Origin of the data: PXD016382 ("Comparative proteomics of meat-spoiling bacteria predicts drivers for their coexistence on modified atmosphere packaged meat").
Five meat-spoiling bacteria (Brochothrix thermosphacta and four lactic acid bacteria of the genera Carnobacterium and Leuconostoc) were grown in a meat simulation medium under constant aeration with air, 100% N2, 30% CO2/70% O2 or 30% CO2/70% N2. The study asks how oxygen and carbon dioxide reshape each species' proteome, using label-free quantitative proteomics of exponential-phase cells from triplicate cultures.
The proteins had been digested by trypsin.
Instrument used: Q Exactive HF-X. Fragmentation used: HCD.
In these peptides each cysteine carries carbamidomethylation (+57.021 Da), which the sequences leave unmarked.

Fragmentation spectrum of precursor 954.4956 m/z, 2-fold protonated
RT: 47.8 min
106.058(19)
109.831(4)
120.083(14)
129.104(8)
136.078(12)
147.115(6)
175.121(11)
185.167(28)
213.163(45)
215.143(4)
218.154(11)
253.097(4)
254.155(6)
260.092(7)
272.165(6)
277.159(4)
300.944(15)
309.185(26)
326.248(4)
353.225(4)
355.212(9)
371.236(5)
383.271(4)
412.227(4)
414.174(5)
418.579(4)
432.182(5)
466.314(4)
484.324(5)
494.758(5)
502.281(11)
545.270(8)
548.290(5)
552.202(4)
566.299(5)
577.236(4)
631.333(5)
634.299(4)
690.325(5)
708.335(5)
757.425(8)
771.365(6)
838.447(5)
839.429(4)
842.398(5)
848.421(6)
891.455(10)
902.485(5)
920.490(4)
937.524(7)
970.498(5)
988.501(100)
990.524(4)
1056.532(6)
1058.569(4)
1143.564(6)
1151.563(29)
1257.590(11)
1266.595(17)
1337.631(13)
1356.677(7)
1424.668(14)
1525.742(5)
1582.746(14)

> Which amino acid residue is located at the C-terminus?
Lysine, written K.

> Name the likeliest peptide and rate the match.
LVIGTSADYPPYEFHAK [confident, 99%]

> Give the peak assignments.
{"120.083": "imm(F)", "129.104": "y1-H2O", "136.078": "imm(Y)", "147.115": "y1", "185.167": "a2", "213.163": "b2", "218.154": "y2", "254.155": "IGT-H2O internal", "272.165": "IGT internal", "326.248": "b3", "355.212": "y3", "371.236": "VIGT internal", "383.271": "b4", "466.314": "b5-H2O", "484.324": "b5", "494.758": "y8++", "502.281": "y4", "631.333": "y5", "634.299": "PPYEF internal", "757.425": "b8", "848.421": "y15++", "891.455": "y7", "902.485": "b9-H2O", "920.490": "b9", "970.498": "y8-H2O", "988.501": "y8", "1151.563": "y9", "1266.595": "y10", "1337.631": "y11", "1424.668": "y12", "1525.742": "y13", "1582.746": "y14"}